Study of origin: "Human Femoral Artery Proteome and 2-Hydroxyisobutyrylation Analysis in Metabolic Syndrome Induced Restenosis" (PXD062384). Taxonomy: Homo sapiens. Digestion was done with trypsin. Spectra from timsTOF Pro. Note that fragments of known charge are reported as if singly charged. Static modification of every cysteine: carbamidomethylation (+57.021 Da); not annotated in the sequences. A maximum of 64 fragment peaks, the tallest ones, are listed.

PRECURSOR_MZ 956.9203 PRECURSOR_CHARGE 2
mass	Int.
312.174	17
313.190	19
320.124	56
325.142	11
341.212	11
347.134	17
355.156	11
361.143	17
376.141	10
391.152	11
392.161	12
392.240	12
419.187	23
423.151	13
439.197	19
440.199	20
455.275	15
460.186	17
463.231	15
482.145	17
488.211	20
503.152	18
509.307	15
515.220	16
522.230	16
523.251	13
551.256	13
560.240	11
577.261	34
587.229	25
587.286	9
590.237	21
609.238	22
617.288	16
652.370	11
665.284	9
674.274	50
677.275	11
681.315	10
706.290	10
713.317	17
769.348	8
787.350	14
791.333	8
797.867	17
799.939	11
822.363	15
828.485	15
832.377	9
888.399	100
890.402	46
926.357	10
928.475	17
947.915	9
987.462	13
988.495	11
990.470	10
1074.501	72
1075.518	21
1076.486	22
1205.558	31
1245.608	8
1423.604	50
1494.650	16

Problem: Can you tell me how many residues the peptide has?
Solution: Its length is 17 residues.

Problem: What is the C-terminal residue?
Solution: R = arginine.

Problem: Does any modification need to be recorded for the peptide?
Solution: No.

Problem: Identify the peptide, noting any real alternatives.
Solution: {"GFDVASMMSVTLSCDHR": "high, 99%"}

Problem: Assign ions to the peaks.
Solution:
312.174  y2
320.124  b3
419.187  b4
577.261  b6
587.229  y4
674.274  y5
769.348  y6-H2O
787.350  y6
888.399  y7
926.357  b9
947.915  precursor-H2O 2+
987.462  y8
1074.501  y9
1205.558  y10
1423.604  y12
1494.650  y13

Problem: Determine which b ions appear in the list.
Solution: b3, b4, b6 and b9.

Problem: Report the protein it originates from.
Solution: Dihydrolipoyllysine-residue acetyltransferase component of pyruvate dehydrogenase complex, mitochondrial (DLAT, P10515), residues 605 to 621.